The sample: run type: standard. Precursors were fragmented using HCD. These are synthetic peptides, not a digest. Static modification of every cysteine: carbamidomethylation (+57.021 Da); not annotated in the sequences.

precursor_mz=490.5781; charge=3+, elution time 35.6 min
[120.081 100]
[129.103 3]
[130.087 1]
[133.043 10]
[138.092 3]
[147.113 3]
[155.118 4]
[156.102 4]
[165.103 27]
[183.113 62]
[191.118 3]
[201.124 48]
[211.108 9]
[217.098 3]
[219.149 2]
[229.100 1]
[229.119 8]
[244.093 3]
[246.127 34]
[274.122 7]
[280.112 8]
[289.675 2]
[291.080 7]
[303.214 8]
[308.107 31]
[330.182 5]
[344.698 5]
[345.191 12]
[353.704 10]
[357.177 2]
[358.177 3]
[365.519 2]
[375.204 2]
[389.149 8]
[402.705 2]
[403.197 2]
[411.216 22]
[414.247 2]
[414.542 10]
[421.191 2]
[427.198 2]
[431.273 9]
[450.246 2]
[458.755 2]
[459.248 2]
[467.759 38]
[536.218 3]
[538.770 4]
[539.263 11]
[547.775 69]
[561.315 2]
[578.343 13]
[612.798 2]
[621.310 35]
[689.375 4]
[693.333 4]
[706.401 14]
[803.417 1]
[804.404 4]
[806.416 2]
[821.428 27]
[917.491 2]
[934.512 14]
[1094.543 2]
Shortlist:
- EVFCIDQFQRK [99%]
Precursor mass error: -0.6 ppm
Share of listed intensity explained: 81%
Bonds covered: 9 of 10
Neutral mass: 1468.712 Da
Stretches of unproven order: E1-V2
What each peak is: imm(F) (120.081) | y8 2+ (547.775) | a2 (201.124) | y7 2+ (467.759) | y9 2+ (621.310) | internal CI-CO (246.127) | internal FC (308.107) | y6 (821.428) | y6 2+ (411.216) | y5 (706.401) | y7 (934.512) | y4 (578.343) | y5-NH3 2+ (345.191) | y8-NH3 2+ (539.263) | y9 3+ (414.542) | imm(C(cam)) (133.043) | y5 2+ (353.704) | y3 (431.273) | b2-H2O (211.108) | b2 (229.119) | internal FC-CO (280.112) | y2 (303.214) | internal CID (389.149) | internal CI (274.122) | y6-NH3 (804.404) | y5-NH3 (689.375) | y8-H2O 2+ (538.770) | internal DQ (244.093) | b3-H2O (358.177) | b4 (536.218) | y1-H2O (129.103) | y1 (147.113) | y8 (1094.543) | internal FCI (421.191) | y7-NH3 2+ (459.248) | y8 3+ (365.519) | y9-NH3 2+ (612.798) | y4 2+ (289.675) | y7-NH3 (917.491) | y6-NH3 2+ (402.705) | y3-NH3 (414.247) | internal IDQ (357.177) | y4-NH3 (561.315) | y7-H2O 2+ (458.755) | y1-NH3 (130.087) | y6-H2O (803.417)